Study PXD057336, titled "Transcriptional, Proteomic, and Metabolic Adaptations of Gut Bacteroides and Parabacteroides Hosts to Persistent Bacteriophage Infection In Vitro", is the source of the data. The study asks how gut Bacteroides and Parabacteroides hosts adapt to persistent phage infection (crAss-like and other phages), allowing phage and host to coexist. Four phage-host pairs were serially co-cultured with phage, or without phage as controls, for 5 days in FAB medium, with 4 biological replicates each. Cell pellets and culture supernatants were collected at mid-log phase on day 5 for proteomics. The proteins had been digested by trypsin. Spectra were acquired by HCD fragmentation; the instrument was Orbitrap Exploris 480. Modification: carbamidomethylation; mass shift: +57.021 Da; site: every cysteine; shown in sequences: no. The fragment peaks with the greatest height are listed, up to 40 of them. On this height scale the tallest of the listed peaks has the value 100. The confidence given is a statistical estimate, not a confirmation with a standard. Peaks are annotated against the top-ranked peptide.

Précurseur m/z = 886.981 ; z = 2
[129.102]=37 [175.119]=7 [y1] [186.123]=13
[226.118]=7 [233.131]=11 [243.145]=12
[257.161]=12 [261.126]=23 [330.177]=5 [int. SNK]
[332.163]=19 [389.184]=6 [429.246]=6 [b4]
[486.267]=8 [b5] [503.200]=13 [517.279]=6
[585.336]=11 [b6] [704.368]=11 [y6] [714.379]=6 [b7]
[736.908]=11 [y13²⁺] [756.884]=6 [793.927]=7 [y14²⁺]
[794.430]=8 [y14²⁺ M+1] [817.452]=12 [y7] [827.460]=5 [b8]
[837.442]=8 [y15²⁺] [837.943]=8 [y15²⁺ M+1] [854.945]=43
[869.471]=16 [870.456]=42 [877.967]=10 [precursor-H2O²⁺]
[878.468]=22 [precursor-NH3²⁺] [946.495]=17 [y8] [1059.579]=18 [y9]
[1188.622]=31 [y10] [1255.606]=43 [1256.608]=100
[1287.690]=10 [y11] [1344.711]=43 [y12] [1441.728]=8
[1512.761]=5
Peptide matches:
* VSNKGVELEINSTNIR - 0.99
Modified residues: none | Molecular formula: C74H129N23O27 | Backbone bonds with an ion: 11 of 15 | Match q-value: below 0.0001 | Measured neutral mass: 1771.947 Da | Residues the ladder does not order: N11-I15
Likely also present: M[Oxidation]LAGKPYFSVASGGGTGR (2+, m/z 886.44): b2 261.126, b3 332.163, b4 389.184, b5 517.279, y13 1255.606